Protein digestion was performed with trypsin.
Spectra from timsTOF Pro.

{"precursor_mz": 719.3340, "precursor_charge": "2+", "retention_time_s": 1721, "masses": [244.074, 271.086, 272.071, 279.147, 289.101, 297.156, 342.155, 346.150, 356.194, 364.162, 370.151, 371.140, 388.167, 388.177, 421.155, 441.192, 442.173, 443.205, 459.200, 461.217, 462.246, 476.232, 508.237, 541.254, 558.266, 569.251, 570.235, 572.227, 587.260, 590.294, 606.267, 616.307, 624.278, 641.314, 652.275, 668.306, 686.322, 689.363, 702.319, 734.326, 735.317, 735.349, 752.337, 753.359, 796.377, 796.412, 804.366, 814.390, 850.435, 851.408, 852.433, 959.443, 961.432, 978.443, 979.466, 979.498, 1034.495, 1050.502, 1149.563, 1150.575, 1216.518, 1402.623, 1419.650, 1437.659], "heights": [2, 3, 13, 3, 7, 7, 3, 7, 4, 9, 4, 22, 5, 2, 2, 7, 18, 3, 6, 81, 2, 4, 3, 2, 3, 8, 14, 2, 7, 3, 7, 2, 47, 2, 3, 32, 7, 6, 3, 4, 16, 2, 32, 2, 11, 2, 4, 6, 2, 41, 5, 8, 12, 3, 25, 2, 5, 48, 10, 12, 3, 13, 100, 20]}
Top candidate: QC[+57.0215]VAQVQYPC[+57.0215]GK
Confidence in the match: 0.99
Chemical formula: C60H96N18O19S2; Calculated monoisotopic mass: 1436.6541 Da; Error: -0.4 ppm; Intensity explained: 66%; Observed mass: 1436.653 Da
Identified fragments:
b2-H2O: 271.086
b2-NH3: 272.071
b2: 289.101
internal-QVQ: 356.194
y3: 364.162
b3-H2O: 370.151
b3-NH3: 371.140
b3: 388.167
internal-YPC[+57.0215]: 421.155
b4-H2O: 441.192
b4-NH3: 442.173
y4-H2O: 443.205
b4: 459.200
y4: 461.217
b5-H2O: 569.251
b5-NH3: 570.235
b5: 587.260
y5: 624.278
b6: 686.322
y6-NH3: 735.317
y6: 752.337
b7-H2O: 796.377
b7: 814.390
y7: 851.408
b8-H2O: 959.443
y8: 979.466
y9: 1050.502
y10: 1149.563
y10 isotope: 1150.575
b10-H2O: 1216.518
p: 1437.659